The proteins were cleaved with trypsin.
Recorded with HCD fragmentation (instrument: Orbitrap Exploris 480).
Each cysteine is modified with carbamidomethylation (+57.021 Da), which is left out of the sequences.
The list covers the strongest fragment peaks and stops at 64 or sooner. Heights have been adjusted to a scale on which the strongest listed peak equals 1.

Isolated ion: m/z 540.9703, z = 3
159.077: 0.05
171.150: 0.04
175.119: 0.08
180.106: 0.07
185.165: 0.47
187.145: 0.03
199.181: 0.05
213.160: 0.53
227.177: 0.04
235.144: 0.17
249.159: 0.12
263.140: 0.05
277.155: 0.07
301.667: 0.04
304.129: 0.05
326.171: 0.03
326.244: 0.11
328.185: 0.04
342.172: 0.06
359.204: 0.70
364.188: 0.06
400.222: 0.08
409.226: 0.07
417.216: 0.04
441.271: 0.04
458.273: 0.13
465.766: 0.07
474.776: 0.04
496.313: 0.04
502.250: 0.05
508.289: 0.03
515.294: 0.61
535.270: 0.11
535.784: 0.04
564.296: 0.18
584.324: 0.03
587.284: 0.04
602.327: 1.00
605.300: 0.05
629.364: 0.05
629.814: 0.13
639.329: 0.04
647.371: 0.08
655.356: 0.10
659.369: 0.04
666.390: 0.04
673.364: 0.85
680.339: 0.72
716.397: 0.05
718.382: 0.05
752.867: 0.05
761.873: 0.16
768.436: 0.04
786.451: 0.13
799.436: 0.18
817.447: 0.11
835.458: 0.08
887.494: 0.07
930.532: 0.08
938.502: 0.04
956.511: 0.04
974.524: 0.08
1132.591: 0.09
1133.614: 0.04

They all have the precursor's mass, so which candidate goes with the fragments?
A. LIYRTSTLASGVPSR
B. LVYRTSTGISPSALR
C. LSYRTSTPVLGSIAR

A

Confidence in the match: 99%
Explained peaks:
mz,ion
175.119,y1 +R
359.204,y3 +PS
180.106,y3(2+)
458.273,y4 +V
515.294,y5 +G
602.327,y6 +S
301.667,y6(2+)
673.364,y7 +A
786.451,y8 +L
887.494,y9 +T
974.524,y10 +S
227.177,b2 +LI
474.776,b8(2+)
655.356,y7-18
768.436,y8-18
956.511,y10-18
199.181,a2
159.077,int(AS)
249.159,int(IY-28)
277.155,int(IY)